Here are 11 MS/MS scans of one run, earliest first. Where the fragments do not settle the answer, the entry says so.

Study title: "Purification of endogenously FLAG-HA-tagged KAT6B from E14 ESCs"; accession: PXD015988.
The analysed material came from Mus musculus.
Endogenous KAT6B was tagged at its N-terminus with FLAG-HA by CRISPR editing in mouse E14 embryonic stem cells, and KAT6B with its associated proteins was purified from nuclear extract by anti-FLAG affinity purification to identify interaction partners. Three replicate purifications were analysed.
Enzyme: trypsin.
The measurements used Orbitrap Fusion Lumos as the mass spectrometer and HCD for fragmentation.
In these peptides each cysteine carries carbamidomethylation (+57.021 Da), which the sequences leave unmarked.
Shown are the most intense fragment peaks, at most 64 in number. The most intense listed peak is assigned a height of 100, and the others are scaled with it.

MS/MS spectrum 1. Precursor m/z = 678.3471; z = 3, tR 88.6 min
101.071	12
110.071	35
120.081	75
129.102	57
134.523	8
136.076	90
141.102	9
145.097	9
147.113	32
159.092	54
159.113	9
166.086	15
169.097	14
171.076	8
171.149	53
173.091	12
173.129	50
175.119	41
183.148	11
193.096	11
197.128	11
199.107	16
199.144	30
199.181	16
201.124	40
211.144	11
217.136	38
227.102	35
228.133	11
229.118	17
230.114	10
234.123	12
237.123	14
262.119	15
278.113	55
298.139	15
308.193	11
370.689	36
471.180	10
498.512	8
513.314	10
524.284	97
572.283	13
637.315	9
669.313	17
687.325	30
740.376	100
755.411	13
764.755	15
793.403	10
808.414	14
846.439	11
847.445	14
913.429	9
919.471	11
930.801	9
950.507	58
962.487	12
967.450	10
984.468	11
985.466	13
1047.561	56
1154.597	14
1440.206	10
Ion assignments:
ion	m/z
y1 +R	175.119
y4 +AYY	572.283
y6 +PA	740.376
y6^2	370.689
y8 +PL	950.507
y9 +P	1047.561
y9^2	524.284
b2 +VV	199.144
b7	687.325
b9 +PE	913.429
b10 +A	984.468
b7-18	669.313
a2	171.149
int(AP-28)	141.102
int(AP)	169.097
int(PL-28)	183.148
int(PE-28)	199.107
int(PL)	211.144
int(PE)	227.102
int(PEA)	298.139
imm(Q)	101.071
imm(Y)	136.076
b10 iso1	985.466
Matches:
1. VVDTGSQPEAPPLPAAYYR at M+2 (probable)
Matched intensity: 49% | Bonds covered: 8 of 18

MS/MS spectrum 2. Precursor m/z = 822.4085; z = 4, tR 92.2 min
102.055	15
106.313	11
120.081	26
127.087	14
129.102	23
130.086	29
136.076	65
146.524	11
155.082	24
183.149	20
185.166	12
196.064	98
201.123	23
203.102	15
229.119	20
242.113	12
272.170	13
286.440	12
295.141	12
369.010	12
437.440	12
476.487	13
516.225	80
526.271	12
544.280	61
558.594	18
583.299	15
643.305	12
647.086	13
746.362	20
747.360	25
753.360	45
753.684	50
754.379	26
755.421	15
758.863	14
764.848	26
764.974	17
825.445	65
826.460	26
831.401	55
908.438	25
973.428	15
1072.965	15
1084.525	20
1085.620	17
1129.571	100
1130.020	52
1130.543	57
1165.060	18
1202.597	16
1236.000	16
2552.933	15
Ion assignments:
ion	m/z
y13^2	831.401
y15^2 +PG	908.438
b2 +IS	201.123
b6	544.280
b11	1084.525
b6-18	526.271
imm(E)	102.055
imm(Y)	136.076
Matches:
1. ISASNAVCAPLTWVPGDPRRPYPTDLEM[Oxidation]R at M+1 (unlikely)
2. AGVGPFNPGRMNVAGDVFQNGESAPHHNPGKK (unlikely)

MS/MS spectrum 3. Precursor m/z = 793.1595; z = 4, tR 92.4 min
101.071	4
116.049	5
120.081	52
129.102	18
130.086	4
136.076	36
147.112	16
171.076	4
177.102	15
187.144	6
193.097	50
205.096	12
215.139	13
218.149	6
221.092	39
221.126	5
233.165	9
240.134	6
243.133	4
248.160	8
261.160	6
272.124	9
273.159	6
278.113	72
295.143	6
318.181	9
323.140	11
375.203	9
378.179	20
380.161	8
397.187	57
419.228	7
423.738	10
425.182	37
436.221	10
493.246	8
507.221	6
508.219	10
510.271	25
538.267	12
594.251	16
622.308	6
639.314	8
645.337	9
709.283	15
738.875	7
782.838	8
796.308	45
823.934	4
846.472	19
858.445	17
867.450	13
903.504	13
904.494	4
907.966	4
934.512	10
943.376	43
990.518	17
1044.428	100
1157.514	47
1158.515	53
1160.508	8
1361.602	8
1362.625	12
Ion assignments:
ion	m/z
y1 +K	147.112
y2 +T	248.160
y7	846.472
y7^2	423.738
y8 +G	903.504
y9 +S	990.518
b2 +EI	243.133
b13^2	738.875
b15^2 +IG	823.934
b16^2 +S	867.450
b18^3 +VT	645.337
y1-18	129.102
y1-17	130.086
b16-18^2	858.445
b17-18^2	907.966
a2	215.139
imm(Q)	101.071
imm(Y)	136.076
Matches:
1. EILKECVAPHIADIGSVTSSASGPPQYITK at M+1 (probable)
Matched intensity: 19% | Bonds covered: 10 of 29

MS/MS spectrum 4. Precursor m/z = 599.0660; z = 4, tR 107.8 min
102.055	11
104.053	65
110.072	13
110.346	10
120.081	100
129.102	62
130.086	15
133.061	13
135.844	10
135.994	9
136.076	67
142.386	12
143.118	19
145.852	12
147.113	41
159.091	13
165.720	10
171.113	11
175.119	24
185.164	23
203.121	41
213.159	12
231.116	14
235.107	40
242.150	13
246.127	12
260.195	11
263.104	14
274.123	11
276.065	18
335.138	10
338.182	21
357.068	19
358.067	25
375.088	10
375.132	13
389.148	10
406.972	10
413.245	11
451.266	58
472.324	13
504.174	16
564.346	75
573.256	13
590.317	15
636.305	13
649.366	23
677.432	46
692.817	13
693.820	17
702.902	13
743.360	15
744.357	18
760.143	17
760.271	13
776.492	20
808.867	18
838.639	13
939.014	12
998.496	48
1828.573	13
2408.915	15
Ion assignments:
ion	m/z
y1 +K	147.113
y5	649.366
y8 +DFS	998.496
y10^2 +CI	636.305
y11^2 +D	693.820
y12^2 +V	743.360
y13^2 +M	808.867
b3 +ISH	338.182
b4 +I	451.266
b5 +I	564.346
b6 +I	677.432
b7 +V	776.492
y1-18	129.102
y1-17	130.086
int(IV-28)	185.164
int(VM-28)	203.121
int(IV)	213.159
int(VM)	231.116
int(FS)	235.107
int(CI-28)	246.127
int(DF)	263.104
int(CI)	274.123
int(DC)	276.065
int(VDC)	375.132
int(DCI)	389.148
int(DCID)	504.174
imm(M)	104.053
imm(H)	110.072
imm(F)	120.081
imm(Y)	136.076
Matches:
1. ISHIIIVMVDCIDFSPYNKK at M+1 (confident)
Matched intensity: 69% | Bonds covered: 11 of 19

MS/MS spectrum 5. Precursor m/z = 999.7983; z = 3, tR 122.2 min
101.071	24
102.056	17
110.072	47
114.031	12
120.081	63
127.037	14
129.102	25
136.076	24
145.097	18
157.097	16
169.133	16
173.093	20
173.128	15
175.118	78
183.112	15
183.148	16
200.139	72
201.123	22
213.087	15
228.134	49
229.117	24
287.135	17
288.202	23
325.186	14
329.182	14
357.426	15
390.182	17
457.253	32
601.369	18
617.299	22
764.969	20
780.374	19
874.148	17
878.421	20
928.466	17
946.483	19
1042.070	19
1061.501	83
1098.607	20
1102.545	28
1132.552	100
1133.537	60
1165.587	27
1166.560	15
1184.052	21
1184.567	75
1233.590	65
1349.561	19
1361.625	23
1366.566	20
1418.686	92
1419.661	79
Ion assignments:
ion	m/z
y1 +R	175.118
y2 +I	288.202
y5 +AEL	601.369
y8 +DTE	946.483
y9 +D	1061.501
y10 +A	1132.552
y11 +T	1233.590
y11^2	617.299
y14 +GGA	1418.686
b2 +TA	173.093
b13	1366.566
y8-18	928.466
a2	145.097
int(GGAT)	287.135
imm(E)	102.056
Matches:
1. TASSETTMEEELGLVGGATADDTEAELIR at M+1 (probable)
Matched intensity: 37% | Bonds covered: 10 of 28

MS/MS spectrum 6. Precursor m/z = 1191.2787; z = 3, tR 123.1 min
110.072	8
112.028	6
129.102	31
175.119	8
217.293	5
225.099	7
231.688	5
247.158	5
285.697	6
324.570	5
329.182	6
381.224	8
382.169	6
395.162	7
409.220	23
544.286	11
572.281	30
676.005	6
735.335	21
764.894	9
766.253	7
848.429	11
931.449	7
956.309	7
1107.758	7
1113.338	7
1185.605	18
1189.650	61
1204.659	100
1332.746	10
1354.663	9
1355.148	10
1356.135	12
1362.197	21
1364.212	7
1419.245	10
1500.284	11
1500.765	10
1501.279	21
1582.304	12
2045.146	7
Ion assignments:
ion	m/z
y1 +R	175.119
y10	1204.659
y11 +K	1332.746
y24^2	1419.245
y25^2 +Y	1500.765
y26^2 +Y	1582.304
b4	409.220
b5 +Y	572.281
b6 +Y	735.335
b7 +I	848.429
a4	381.224
a5	544.286
precursor-17^3	1185.605
int(SH)	225.099
int(ITN)	329.182
imm(H)	110.072
y25^2 iso1	1501.279
Matches:
1. IASHYYITNDTVQTYN[Deamidated]QLLKPTLSEIELFR (unlikely)
2. IASHYYITNDTVQTYNQ[Deamidated]LLKPTLSEIELFR (unlikely)
3. IASHYYITN[Deamidated]DTVQTYNQLLKPTLSEIELFR (unlikely)
4. IASHYYITNDTVQ[Deamidated]TYNQLLKPTLSEIELFR (unlikely)

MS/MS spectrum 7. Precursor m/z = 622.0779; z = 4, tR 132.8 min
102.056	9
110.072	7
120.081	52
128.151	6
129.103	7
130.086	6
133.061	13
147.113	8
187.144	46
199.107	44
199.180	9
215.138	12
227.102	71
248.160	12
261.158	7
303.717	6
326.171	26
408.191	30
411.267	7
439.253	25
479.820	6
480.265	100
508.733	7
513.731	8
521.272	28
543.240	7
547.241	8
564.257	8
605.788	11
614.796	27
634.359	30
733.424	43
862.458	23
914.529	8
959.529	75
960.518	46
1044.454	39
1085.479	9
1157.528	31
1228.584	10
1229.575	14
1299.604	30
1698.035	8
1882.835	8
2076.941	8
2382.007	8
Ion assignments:
ion	m/z
y1 +K	147.113
y2 +T	248.160
y3 +C	408.191
y4 +L	521.272
y5 +I	634.359
y6 +V	733.424
y7 +E	862.458
y8 +P	959.529
y8^2	480.265
b2 +TL	215.138
b9	1044.454
b10 +I	1157.528
b11 +A	1228.584
b11^2	614.796
b12 +A	1299.604
y1-18	129.103
y1-17	130.086
b9-18^2	513.731
b11-18^2	605.788
a2	187.144
int(PE-28)	199.107
int(PE)	227.102
int(FI)	261.158
int(PEV)	326.171
int(IPEV)	439.253
imm(E)	102.056
imm(H)	110.072
imm(F)	120.081
Matches:
1. TLSAEHEEFIAALIPEVILCTK at M+1 (confident)
Matched intensity: 81% | Bonds covered: 13 of 21

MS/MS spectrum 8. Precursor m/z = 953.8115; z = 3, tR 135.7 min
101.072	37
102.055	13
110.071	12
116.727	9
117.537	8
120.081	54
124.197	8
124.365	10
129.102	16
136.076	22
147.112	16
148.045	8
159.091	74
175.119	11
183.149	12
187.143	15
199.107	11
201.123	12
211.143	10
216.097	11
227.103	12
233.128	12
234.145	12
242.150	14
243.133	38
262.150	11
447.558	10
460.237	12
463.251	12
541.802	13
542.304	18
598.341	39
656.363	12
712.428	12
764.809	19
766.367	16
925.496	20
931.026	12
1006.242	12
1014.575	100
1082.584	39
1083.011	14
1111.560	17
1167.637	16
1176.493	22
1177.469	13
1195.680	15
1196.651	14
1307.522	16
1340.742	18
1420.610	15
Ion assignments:
ion	m/z
y1 +K	147.112
y2 +S	234.145
y6	766.367
y9 +CSY	1176.493
y10 +M	1307.522
y11 +I	1420.610
b9	1082.584
b9^2	541.802
b10 +L	1195.680
b10^2	598.341
y1-18	129.102
b18-17^2	1111.560
imm(Q)	101.072
imm(E)	102.055
imm(F)	120.081
imm(Y)	136.076
b9^2 iso1	542.304
Matches:
1. RLNSLQELQLLEIMCSYFQEQSK at M+2 (probable)
Matched intensity: 39% | Bonds covered: 8 of 22

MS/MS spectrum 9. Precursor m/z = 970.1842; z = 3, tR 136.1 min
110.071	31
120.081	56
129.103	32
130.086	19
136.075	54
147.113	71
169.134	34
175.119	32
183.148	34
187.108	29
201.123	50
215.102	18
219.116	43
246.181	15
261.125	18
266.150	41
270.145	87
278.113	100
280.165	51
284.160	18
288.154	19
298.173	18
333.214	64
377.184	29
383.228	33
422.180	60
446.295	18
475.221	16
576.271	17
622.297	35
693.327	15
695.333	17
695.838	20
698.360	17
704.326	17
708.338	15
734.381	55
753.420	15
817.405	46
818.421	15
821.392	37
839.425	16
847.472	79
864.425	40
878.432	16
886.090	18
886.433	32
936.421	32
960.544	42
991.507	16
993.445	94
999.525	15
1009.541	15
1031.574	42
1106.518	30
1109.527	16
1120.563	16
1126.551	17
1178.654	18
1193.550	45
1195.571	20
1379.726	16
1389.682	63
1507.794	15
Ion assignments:
ion	m/z
y1 +K	147.113
y2 +V	246.181
y3 +S	333.214
y4 +L	446.295
y6 +CQ	734.381
y7 +L	847.472
y8 +L	960.544
y9 +A	1031.574
y10 +F	1178.654
y12 +NS	1379.726
b2 +LS	201.123
b3 +S	288.154
b7	698.360
y1-18	129.103
y1-17	130.086
b3-18	270.145
b4-18	383.228
b11-17	1109.527
int(SLP-18)	280.165
int(SLP)	298.173
imm(F)	120.081
Matches:
1. LSSLPAEQNSVLLSSNSFALLCQLSVK at M+3 (confident)
Matched intensity: 39% | Bonds covered: 13 of 26

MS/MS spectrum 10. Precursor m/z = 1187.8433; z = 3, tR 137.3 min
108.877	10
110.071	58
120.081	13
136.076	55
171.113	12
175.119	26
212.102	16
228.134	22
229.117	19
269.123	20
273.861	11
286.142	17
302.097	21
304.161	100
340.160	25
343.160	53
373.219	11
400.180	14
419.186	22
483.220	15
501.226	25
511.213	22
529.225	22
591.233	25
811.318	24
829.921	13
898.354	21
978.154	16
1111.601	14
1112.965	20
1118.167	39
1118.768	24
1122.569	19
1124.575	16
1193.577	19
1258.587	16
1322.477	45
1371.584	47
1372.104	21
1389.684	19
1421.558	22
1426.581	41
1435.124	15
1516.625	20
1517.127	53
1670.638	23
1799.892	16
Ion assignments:
ion	m/z
y1 +R	175.119
y2 +E	304.161
y3 +D	419.186
y5 +GD	591.233
y7 +GY	811.318
y8 +S	898.354
y11 +TCY	1322.477
y12 +V	1421.558
y24^2	1435.124
y25^2 +Y	1516.625
b3 +GGL	228.134
b4 +D	343.160
b5 +G	400.180
b6 +E	529.225
y24-17^2	1426.581
b6-18	511.213
a6	501.226
int(GL)	171.113
int(LD)	229.117
int(DGE)	302.097
imm(H)	110.071
imm(F)	120.081
imm(Y)	136.076
y25^2 iso1	1517.127
Matches:
1. GGLDGEYQDDSLDLLHYFTVTCYSGYGDDER at M+1 (probable)
Matched intensity: 63% | Bonds covered: 13 of 30

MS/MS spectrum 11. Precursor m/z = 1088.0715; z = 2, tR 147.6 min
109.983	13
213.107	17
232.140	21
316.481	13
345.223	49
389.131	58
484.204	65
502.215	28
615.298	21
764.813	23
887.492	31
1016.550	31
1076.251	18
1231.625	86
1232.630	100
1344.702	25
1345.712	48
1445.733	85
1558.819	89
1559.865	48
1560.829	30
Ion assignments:
ion	m/z
y2 +GR	232.140
y3 +L	345.223
y8	887.492
y9 +E	1016.550
y11 +SQ	1231.625
y12 +L	1344.702
y13 +T	1445.733
y14 +L	1558.819
b4	389.131
b5 +L	502.215
b6 +I	615.298
b5-18	484.204
y11 iso1	1232.630
y12 iso1	1345.712
Matches:
1. SEGDLILTLSQESLQDVLGR at M+2 (confident)
Matched intensity: 82% | Bonds covered: 10 of 19